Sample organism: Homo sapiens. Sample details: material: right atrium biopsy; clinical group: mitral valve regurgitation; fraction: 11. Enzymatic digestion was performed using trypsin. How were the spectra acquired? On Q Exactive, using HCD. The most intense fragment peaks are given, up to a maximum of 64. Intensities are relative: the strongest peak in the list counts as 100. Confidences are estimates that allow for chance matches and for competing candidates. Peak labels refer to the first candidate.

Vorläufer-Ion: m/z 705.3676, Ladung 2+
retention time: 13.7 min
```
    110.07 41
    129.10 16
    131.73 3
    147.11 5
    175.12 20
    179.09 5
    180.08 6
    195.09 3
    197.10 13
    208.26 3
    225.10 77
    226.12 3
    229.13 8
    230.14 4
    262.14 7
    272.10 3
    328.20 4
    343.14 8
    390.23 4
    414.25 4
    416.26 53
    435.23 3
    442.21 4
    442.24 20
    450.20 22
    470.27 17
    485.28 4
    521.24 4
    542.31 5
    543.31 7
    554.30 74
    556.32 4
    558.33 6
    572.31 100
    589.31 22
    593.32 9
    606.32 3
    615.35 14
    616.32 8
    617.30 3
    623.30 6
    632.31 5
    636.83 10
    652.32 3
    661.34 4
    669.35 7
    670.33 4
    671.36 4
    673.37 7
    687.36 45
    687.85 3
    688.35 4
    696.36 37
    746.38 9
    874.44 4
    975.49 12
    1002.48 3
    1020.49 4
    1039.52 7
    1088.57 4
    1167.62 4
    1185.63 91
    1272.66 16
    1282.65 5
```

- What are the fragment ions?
  H immonium = 110.07, y1-18 = 129.10, y1 = 147.11, a2 = 197.10, b2 = 225.10, internal GPA = 226.12, y2 = 262.14, y3 = 390.23, b4 = 435.23, y5 = 558.33, y11^2 = 593.32, y6 = 615.35, b12-18^2 = 623.30, b12^2 = 632.31, y12^2 = 636.83, prec-18^2 = 696.36, y7 = 746.38, y8 = 874.44, y9 = 975.49, b10-18 = 1002.48, b10 = 1020.49, y10 = 1088.57, y11-18 = 1167.62, y11 = 1185.63, y12 = 1272.66

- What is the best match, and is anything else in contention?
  {"HSPLTQMGPAKDK": "90%"}

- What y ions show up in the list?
  y1, y2, y3, y5, y6, y7, y8, y9, y10, y11 and y12.

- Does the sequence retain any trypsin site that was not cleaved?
  1 (after K11).

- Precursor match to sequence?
  Theoretical m/z = 705.3639, thus error = +5.2 ppm.